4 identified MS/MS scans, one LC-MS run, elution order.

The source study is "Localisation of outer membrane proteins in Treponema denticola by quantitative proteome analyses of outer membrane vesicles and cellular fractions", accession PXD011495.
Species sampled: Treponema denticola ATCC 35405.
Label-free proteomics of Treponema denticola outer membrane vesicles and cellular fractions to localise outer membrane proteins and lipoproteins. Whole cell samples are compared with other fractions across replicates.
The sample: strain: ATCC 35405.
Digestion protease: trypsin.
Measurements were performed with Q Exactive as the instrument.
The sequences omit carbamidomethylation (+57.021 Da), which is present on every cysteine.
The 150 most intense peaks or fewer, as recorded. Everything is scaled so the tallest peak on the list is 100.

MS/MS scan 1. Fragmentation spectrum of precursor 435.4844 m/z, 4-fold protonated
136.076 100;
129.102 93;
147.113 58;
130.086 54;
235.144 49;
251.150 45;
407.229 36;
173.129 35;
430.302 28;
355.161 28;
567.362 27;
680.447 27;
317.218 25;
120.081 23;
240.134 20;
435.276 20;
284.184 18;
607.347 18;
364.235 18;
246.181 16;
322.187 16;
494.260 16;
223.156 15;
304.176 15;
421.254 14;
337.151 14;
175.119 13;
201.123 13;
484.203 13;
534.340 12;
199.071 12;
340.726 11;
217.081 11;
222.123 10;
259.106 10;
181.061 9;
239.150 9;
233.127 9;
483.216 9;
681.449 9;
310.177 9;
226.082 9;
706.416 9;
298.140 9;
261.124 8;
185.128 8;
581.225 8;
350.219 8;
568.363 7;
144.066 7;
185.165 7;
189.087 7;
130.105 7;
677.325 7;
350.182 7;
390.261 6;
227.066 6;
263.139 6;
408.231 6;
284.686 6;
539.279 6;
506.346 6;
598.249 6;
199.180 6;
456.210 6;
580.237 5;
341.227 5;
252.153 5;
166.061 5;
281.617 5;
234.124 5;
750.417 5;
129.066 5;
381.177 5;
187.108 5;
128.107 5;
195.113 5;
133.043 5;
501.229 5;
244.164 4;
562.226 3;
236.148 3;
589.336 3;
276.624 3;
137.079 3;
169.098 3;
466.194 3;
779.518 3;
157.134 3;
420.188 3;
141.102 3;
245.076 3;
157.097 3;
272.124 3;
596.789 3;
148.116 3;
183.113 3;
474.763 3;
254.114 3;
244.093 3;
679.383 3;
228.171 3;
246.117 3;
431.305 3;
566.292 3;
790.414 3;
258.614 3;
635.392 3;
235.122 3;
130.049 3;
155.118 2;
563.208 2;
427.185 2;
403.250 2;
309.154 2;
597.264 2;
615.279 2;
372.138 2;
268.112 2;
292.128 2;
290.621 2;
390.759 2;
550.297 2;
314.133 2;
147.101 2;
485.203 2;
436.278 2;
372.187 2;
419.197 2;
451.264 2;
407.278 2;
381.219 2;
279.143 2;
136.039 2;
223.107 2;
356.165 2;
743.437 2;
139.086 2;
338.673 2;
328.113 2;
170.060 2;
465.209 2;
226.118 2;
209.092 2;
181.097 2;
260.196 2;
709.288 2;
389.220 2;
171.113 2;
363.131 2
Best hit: QKDENQDTVLHLAVK picked at isotope +1 (0.99)
Modifications: none
Intensity explained: 42%
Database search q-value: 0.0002
Species: Treponema denticola
Order taken from the database: Q1-D3, Q6-T8
Labelled peaks:
129.102  y1-H2O
147.113  y1
130.086  y1-NH3
430.302  y4
355.161  b3-NH3
567.362  y5
680.447  y6
317.218  y3
120.081  b2-H2O^2
240.134  b2-NH3
284.184  y5^2
364.235  int LHL
246.181  y2
322.187  int HLA
421.254  int HLAV
484.203  b4-NH3
340.726  y6^2
239.150  b2-H2O
483.216  b4-H2O
681.449  y6 iso1
350.219  int VLH
568.363  y5 iso1
130.105  y1-H2O iso1
390.261  y7^2
284.686  y5^2 iso1
598.249  b5-NH3
341.227  y6^2 iso1
501.229  b4
779.518  y7
148.116  y1 iso1
228.171  y2-H2O
431.305  y4 iso1
597.264  b5-H2O
615.279  b5
390.759  y7^2 iso1
485.203  b4-NH3 iso1
372.187  b3
451.264  int TVLH
356.165  b3-NH3 iso1

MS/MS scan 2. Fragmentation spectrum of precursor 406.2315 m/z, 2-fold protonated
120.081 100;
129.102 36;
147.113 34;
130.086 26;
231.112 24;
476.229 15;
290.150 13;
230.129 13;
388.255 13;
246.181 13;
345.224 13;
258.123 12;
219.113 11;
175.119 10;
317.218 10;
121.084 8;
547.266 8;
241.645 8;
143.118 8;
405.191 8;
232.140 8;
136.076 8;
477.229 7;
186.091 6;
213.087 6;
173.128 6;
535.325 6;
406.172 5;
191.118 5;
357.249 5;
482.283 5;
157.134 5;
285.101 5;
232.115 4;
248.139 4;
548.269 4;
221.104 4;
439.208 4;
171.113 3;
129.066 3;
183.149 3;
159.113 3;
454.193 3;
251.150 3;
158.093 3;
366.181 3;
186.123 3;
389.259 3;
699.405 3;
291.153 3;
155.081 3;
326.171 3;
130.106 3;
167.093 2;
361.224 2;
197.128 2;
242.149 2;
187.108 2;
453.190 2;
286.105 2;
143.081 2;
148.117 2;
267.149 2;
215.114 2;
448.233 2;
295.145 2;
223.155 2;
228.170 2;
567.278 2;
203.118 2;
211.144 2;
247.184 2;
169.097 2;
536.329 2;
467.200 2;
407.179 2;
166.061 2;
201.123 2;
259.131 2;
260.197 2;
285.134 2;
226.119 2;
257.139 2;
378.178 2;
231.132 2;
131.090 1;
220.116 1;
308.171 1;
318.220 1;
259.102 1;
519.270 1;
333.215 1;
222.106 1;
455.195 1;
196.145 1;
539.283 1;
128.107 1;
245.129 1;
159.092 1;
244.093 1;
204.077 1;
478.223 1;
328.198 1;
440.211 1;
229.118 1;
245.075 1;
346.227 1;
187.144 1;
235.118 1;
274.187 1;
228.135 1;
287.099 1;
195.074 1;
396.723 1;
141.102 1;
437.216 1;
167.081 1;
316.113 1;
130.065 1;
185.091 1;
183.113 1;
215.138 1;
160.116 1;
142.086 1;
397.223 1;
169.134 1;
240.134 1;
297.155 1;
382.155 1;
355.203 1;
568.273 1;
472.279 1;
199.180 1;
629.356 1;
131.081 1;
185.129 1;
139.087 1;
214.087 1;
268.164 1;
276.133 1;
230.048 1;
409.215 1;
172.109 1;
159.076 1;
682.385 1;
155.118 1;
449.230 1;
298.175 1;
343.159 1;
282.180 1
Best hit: QFFAAVK picked at isotope +1 (0.99)
Modifications: none
Intensity explained: 58%
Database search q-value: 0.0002
Species: Treponema denticola
Order taken from the database: none
Labelled peaks:
120.081  imm. F
129.102  y1-H2O
147.113  y1
130.086  y1-NH3
476.229  b4-H2O
290.150  int FAA
388.255  y4
246.181  y2
258.123  b2-H2O
219.113  int FA
317.218  y3
121.084  imm. F iso1
547.266  b5-H2O
143.118  int AV-CO
477.229  b4-H2O iso1
535.325  y5
191.118  int FA-CO
248.139  a2
548.269  b5-H2O iso1
171.113  int AV
366.181  int FFA
389.259  y4 iso1
291.153  int FAA iso1
130.106  y1-H2O iso1
242.149  int AAV
143.081  int AA
148.117  y1 iso1
267.149  int FF-CO
295.145  int FF
228.170  y2-H2O
247.184  y2 iso1
536.329  y5 iso1
131.090  y1-NH3 iso1
220.116  int FA iso1
318.220  y3 iso1
396.723  precursor-H2O^2
437.216  int FFAA
397.223  precursor-H2O^2 iso1
268.164  y5^2
276.133  b2
682.385  y6

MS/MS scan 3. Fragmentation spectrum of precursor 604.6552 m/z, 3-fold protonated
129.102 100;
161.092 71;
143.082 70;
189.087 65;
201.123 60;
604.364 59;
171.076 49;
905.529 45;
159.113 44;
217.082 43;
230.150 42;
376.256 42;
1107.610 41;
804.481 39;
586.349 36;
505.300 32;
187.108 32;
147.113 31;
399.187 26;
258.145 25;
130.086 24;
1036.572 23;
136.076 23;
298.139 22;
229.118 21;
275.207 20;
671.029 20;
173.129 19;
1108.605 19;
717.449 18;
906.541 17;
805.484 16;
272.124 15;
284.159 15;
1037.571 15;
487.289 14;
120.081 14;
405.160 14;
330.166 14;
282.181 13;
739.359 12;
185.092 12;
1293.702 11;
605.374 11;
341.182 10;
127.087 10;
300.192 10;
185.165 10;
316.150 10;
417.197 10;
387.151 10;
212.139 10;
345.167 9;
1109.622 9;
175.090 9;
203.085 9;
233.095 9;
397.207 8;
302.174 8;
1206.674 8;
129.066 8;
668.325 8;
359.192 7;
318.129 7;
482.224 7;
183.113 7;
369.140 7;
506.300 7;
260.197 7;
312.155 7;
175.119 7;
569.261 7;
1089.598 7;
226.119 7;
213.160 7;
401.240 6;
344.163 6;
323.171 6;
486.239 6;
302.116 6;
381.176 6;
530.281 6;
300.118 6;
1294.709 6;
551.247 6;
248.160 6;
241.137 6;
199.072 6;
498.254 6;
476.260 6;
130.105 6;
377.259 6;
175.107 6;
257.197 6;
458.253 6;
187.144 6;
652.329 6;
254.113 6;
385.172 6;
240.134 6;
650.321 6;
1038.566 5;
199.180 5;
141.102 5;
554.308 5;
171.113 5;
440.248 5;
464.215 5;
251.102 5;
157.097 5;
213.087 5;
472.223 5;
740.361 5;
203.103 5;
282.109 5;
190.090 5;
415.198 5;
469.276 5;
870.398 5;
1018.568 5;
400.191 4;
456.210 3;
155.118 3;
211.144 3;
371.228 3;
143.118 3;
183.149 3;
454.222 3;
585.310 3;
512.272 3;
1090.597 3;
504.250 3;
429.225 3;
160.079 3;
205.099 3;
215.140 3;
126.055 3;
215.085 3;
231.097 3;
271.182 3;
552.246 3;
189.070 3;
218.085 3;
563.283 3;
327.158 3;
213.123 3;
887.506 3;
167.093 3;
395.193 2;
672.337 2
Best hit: STTDISVAMTSLVETKK picked at isotope +1 (0.99)
Modifications: none
Intensity explained: 52%
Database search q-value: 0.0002
Species: Treponema denticola
Order taken from the database: S1-T2, T3-D4, L12-V13
Labelled peaks:
129.102  y1-H2O
161.092  a2
189.087  b2
171.076  b2-H2O
905.529  y8
376.256  y3
1107.610  y10
804.481  y7
586.349  y5-H2O
505.300  y4
147.113  y1
258.145  int SVA
130.086  y1-NH3
1036.572  y9
298.139  int DIS-H2O
275.207  y2
1108.605  y10 iso1
717.449  y6
906.541  y8 iso1
805.484  y7 iso1
272.124  b3-H2O
284.159  int TSL-H2O
1037.571  y9 iso1
487.289  y4-H2O
405.160  b4
330.166  int TDI
282.181  int ISV-H2O
1293.702  y12
341.182  int ETK-H2O
300.192  int ISV
316.150  int DIS
417.197  int TDIS
387.151  b4-H2O
302.174  int TSL
1206.674  y11
359.192  int ETK
318.129  int TTD
506.300  y4 iso1
312.155  int TDI-H2O
1089.598  y10-H2O
401.240  int TSLV
300.118  int TTD-H2O
1294.709  y12 iso1
130.105  y1-H2O iso1
377.259  y3 iso1
257.197  y2-H2O
240.134  int SVA-H2O
1038.566  y9 iso2
554.308  y10^2
190.090  b2 iso1
1018.568  y9-H2O
371.228  int ISVA
1090.597  y10-H2O iso1

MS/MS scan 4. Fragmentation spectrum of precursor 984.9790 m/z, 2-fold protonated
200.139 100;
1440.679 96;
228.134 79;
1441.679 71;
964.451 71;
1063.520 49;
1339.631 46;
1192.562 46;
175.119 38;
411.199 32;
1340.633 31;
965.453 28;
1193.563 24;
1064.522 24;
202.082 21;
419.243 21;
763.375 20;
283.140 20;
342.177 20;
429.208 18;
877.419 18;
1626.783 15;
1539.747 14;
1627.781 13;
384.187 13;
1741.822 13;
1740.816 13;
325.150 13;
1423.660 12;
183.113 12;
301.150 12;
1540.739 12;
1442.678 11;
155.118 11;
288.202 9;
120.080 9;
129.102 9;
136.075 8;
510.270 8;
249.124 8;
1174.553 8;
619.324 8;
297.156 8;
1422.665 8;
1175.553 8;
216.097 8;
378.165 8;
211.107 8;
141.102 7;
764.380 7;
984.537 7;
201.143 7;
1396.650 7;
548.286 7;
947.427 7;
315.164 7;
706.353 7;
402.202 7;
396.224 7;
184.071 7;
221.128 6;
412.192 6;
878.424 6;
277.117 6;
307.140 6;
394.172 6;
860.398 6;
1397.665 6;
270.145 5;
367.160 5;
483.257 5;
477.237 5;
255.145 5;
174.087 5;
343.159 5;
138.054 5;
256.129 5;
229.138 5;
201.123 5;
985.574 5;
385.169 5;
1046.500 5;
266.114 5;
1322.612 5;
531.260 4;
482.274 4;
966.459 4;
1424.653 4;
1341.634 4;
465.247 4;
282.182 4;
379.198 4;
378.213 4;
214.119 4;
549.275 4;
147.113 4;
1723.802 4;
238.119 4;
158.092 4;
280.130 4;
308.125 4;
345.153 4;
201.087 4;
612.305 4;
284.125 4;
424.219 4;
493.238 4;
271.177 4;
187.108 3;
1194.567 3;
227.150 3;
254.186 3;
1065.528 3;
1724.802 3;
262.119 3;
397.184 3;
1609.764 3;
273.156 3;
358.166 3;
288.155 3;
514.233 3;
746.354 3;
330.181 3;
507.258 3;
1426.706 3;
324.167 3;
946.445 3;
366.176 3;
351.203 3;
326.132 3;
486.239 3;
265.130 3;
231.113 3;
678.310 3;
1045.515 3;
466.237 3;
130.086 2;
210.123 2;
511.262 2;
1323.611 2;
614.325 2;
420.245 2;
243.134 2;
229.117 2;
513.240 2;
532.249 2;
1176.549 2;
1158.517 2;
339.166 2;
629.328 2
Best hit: NINSVTFEVSNGSAEMLR picked at isotope +1 (0.99)
Modifications: none
Intensity explained: 83%
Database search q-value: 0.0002
Species: Treponema denticola
Order taken from the database: N1-I2
Labelled peaks:
200.139  a2
1440.679  y13
228.134  b2
1441.679  y13 iso1
964.451  y9
1063.520  y10
1339.631  y12
1192.562  y11
175.119  y1
411.199  b4-H2O
1340.633  y12 iso1
965.453  y9 iso1
1193.563  y11 iso1
1064.522  y10 iso1
202.082  int NS
419.243  y3
763.375  y7
283.140  int NSV-H2O
342.177  b3
429.208  b4
877.419  y8
1626.783  y15
1539.747  y14
1627.781  y15 iso1
1741.822  y16 iso1
1740.816  y16
325.150  b3-NH3
1423.660  y13-NH3
183.113  int VT-H2O
301.150  int NSV
1540.739  y14 iso1
1442.678  y13 iso2
288.202  y2
120.080  imm. F
510.270  b5-H2O
249.124  int TF
1174.553  y11-H2O
619.324  y5
297.156  int INS-H2O
1422.665  y13-H2O
1175.553  y11-H2O iso1
216.097  int GSA
378.165  int TFE
211.107  b2-NH3
764.380  y7 iso1
201.143  a2 iso1
548.286  y4
947.427  y9-NH3
315.164  int INS
706.353  y6
184.071  int NS-H2O
221.128  int TF-CO
878.424  y8 iso1
277.117  int FE
860.398  y8-NH3
270.145  int SVT-H2O
477.237  int VTFE
174.087  int NS-CO
229.138  b2 iso1
201.123  int VT
1046.500  y10-NH3
1322.612  y12-NH3
531.260  y4-NH3
966.459  y9 iso2
1424.653  y13-NH3 iso1
1341.634  y12 iso2
1723.802  y16-NH3
158.092  y1-NH3
201.087  int AE
271.177  y2-NH3
187.108  int SV
1194.567  y11 iso2
1065.528  y10 iso2
1724.802  y16-NH3 iso1
1609.764  y15-NH3
288.155  int SVT
746.354  y7-NH3
324.167  b3-H2O
946.445  y9-H2O
231.113  int TF-H2O
1045.515  y10-H2O
210.123  b2-H2O
1323.611  y12-NH3 iso1
420.245  y3 iso1
229.117  int EV
1176.549  y11-H2O iso2
629.328  b6